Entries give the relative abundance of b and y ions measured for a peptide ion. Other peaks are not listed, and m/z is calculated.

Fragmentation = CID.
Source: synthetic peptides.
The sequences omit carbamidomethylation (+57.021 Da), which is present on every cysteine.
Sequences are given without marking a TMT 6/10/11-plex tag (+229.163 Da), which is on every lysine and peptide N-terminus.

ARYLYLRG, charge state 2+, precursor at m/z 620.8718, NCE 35
232.140  1.4 (y2), 301.207  4.2 (b1), 345.224  2.8 (y3), 448.763  6.9 (b5^2), 457.308  11.1 (b2), 470.772  2.8 (y7^2), 505.305  12.5 (b6^2), 508.288  6.9 (y4), 583.356  100.0 (b7^2), 733.456  2.8 (b4),
784.435  23.6 (y6), 896.519  8.3 (b5), 940.536  1.4 (y7), 1009.603  11.1 (b6)

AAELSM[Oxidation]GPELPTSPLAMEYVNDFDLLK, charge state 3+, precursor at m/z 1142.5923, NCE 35
372.244  2.0 (b2), 376.276  32.0 (y1), 489.360  16.0 (y2), 490.287  7.0 (y6^2), 501.287  6.0 (b3), 547.308  2.0 (y7^2), 602.444  9.0 (y3), 614.371  9.0 (b4), 678.374  2.0 (y9^2), 701.403  7.0 (b5),
717.471  13.0 (y4), 742.895  4.0 (y10^2), 808.416  4.0 (y11^2), 843.934  5.0 (y12^2), 848.439  14.0 (b6), 864.539  21.0 (y5), 905.460  18.0 (b7), 949.003  10.0 (y14^2), 979.566  19.0 (y6), 992.519  13.0 (y15^2),
1002.513  5.0 (b8), 1043.042  9.0 (y16^2), 1091.569  46.0 (y17^2), 1093.609  42.0 (y7), 1131.555  7.0 (b9), 1148.111  1.0 (y18^2), 1192.677  17.0 (y8), 1212.632  4.0 (y19^2), 1244.639  100.0 (b10), 1261.159  5.0 (y20^2),
1289.669  6.0 (y21^2), 1341.692  5.0 (b11), 1355.741  25.0 (y9), 1363.187  2.0 (y22^2), 1406.703  2.0 (y23^2), 1442.740  11.0 (b12), 1463.245  4.0 (y24^2), 1484.783  8.0 (y10), 1527.766  20.0 (y25^2), 1529.772  13.0 (b13),
1563.285  2.0 (y26^2), 1615.824  4.0 (y11), 1626.825  4.0 (b14), 1686.861  2.0 (y12), 1739.909  2.0 (b15), 1810.946  4.0 (b16), 1896.998  2.0 (y14), 1941.986  3.0 (b17)

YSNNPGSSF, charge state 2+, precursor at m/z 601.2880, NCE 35
253.118  16.9 (y2), 340.150  3.4 (y3), 393.234  3.4 (b1), 397.172  1.1 (y4), 480.266  1.1 (b2), 494.225  86.5 (y5), 594.308  6.7 (b3), 608.267  1.1 (y6), 708.351  100.0 (b4), 722.310  1.1 (y7),
805.404  2.2 (b5), 809.342  3.4 (y8), 862.426  13.5 (b6), 949.458  37.1 (b7), 1036.490  3.4 (b8)

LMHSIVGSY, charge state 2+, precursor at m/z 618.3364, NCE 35
182.081  2.8 (y1), 269.113  8.3 (y2), 326.135  8.3 (y3), 343.254  1.4 (b1), 349.696  52.8 (b4^2), 406.239  75.0 (b5^2), 425.203  18.1 (y4), 447.213  8.3 (y8^2), 455.773  100.0 (b6^2), 474.295  8.3 (b2),
484.283  62.5 (b7^2), 527.799  56.9 (b8^2), 538.287  2.8 (y5), 611.354  12.5 (b3), 698.386  16.7 (b4), 762.378  2.8 (y7), 811.470  61.1 (b5), 910.538  23.6 (b6), 967.560  5.6 (b7), 1054.592  1.4 (b8)

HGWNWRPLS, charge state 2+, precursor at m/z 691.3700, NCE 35
316.187  7.0 (y3), 362.690  2.0 (b4^2), 367.229  21.0 (b1), 424.251  6.0 (b2), 455.730  7.0 (b5^2), 472.288  5.0 (y4), 508.259  3.0 (y8^2), 533.780  100.0 (b6^2), 582.307  10.0 (b7^2), 610.330  9.0 (b3),
638.849  55.0 (b8^2), 658.367  8.0 (y5), 724.373  18.0 (b4), 772.410  9.0 (y6), 910.452  11.0 (b5), 958.489  8.0 (y7), 1015.511  44.0 (y8), 1066.553  6.0 (b6)

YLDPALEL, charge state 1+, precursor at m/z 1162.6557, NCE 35
393.234  6.0 (b1), 506.318  9.0 (b2), 542.318  2.0 (y5), 621.345  100.0 (b3), 718.397  2.0 (b4), 789.434  44.0 (b5), 902.518  22.0 (b6), 1031.561  64.0 (b7)

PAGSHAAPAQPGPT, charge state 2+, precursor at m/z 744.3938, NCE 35
217.118  5.0 (y2), 274.140  2.0 (y3), 371.193  48.0 (y4), 411.227  3.0 (b7^2), 455.282  1.0 (b3), 473.741  3.0 (y10^2), 495.272  3.0 (b9^2), 499.251  3.0 (y5), 542.314  3.0 (b4), 545.767  3.0 (y12^2),
559.301  21.0 (b10^2), 570.288  1.0 (y6), 581.286  1.0 (y13^2), 607.828  5.0 (b11^2), 636.338  17.0 (b12^2), 667.341  28.0 (y7), 679.372  8.0 (b5), 684.865  11.0 (b13^2), 738.378  1.0 (y8), 750.410  6.0 (b6),
809.415  3.0 (y9), 821.447  54.0 (b7), 918.500  1.0 (b8), 946.474  1.0 (y10), 989.537  9.0 (b9), 1117.595  100.0 (b10), 1271.669  1.0 (b12)

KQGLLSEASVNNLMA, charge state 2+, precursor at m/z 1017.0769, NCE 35
587.428  7.0 (b1), 607.879  8.0 (b7^2), 643.398  9.0 (b8^2), 686.914  12.0 (b9^2), 715.487  8.0 (b2), 736.448  8.0 (b10^2), 772.508  2.0 (b3), 793.469  18.0 (b11^2), 850.491  54.0 (b12^2), 885.592  9.0 (b4),
907.033  100.0 (b13^2), 972.553  27.0 (b14^2), 998.676  9.0 (b5), 1085.708  3.0 (b6), 1214.751  7.0 (b7), 1285.788  8.0 (b8), 1372.820  4.0 (b9), 1471.888  5.0 (b10), 1585.931  2.0 (b11)

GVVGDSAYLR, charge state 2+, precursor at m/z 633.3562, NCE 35
287.192  7.0 (b1), 288.203  2.0 (y2), 386.260  13.0 (b2), 451.266  2.0 (y3), 485.328  11.0 (b3), 522.303  1.0 (y4), 542.350  4.0 (b4), 609.336  100.0 (y5), 657.377  83.0 (b5), 724.362  2.0 (y6),
744.409  5.0 (b6), 781.384  11.0 (y7), 815.446  22.0 (b7), 880.452  16.0 (y8), 978.509  20.0 (b8), 979.521  11.0 (y9), 1091.593  12.0 (b9)

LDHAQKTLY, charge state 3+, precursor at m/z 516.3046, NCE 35
182.081  5.9 (y1), 295.165  11.8 (y2), 298.174  100.0 (b3^2), 333.692  47.1 (b4^2), 377.239  17.6 (y4^2), 397.722  58.8 (b5^2), 441.268  94.1 (y5^2), 458.281  64.7 (b2), 476.787  11.8 (y6^2), 545.316  11.8 (y7^2),
576.351  64.7 (b6^2), 595.340  94.1 (b3), 626.874  17.6 (b7^2), 666.377  29.4 (b4), 683.416  17.6 (b8^2), 753.471  35.3 (y4), 881.529  29.4 (y5), 952.567  5.9 (y6)

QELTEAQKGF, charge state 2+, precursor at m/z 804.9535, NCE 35
358.229  28.0 (b1), 487.271  59.0 (b2), 505.279  2.0 (y7^2), 561.821  2.0 (y8^2), 580.366  29.0 (y3), 600.355  37.0 (b3), 626.343  1.0 (y9^2), 693.903  100.0 (b8^2), 701.403  31.0 (b4), 708.424  30.0 (y4),
722.414  79.0 (b9^2), 779.461  56.0 (y5), 830.446  44.0 (b5), 901.483  26.0 (b6), 908.504  25.0 (y6), 1009.552  52.0 (y7), 1029.541  28.0 (b7), 1122.636  48.0 (y8), 1251.678  35.0 (y9)

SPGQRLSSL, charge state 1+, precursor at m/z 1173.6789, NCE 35
471.276  4.0 (b3), 575.351  6.0 (y5), 599.335  21.0 (b4), 703.410  6.0 (y6), 755.436  46.0 (b5), 760.431  7.0 (y7), 857.484  100.0 (y8), 868.520  16.0 (b6), 955.552  21.0 (b7), 1042.584  61.0 (b8)

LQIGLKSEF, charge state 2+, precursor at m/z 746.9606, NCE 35
343.254  25.0 (b1), 471.313  47.0 (b2), 556.384  56.0 (b6^2), 584.397  22.0 (b3), 599.900  23.0 (b7^2), 641.418  15.0 (b4), 664.421  100.0 (b8^2), 739.419  15.0 (y4), 754.502  9.0 (b5), 852.503  8.0 (y5),
909.524  57.0 (y6), 1022.608  29.0 (y7), 1150.667  28.0 (y8)